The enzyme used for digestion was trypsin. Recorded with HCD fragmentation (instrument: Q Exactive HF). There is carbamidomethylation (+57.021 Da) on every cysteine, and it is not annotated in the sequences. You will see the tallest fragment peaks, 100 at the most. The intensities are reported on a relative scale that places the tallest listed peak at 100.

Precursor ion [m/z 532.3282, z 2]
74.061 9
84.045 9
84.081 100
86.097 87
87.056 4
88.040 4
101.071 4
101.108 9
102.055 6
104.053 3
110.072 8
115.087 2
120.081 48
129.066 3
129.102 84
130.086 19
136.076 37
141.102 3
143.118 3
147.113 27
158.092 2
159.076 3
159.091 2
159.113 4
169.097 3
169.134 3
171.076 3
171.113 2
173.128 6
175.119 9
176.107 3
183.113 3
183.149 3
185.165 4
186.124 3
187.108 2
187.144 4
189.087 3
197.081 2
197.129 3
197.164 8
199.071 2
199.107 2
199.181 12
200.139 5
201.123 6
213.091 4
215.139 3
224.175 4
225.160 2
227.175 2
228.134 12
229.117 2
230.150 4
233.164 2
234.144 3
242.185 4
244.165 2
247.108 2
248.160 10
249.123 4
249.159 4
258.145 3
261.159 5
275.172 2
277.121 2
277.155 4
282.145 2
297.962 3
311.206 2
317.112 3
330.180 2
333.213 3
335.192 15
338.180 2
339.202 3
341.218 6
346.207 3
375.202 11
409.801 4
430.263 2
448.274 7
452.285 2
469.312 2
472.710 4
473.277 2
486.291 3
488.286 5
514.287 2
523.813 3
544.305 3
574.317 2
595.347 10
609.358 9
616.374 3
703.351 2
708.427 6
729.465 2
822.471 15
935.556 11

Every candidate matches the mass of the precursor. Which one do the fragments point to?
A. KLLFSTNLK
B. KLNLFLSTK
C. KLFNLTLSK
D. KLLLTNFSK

Select B (KLNLFLSTK).

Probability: 99%
Fragment assignments: imm(T) (74.061); imm(K-NH3) (84.081); imm(L/I) (86.097); imm(N) (87.056); a1 (101.108); imm(F) (120.081); y1-H2O (129.102); y1-NH3 (130.086); y1 (147.113); b2-H2O (224.175); b2-NH3 (225.160); y2-H2O (230.150); b2 (242.185); y2 (248.160); y3 (335.192); b3-NH3 (339.202); internal LNL (341.218); y6-NH3 2+ (346.207); internal NLF (375.202); y4-H2O (430.263); y4 (448.274); b4-NH3 (452.285); b4 (469.312); internal LNLF (488.286); parent-NH3 2+ (523.813); y5 (595.347); y6 (708.427); b6 (729.465); y7 (822.471); y8 (935.556)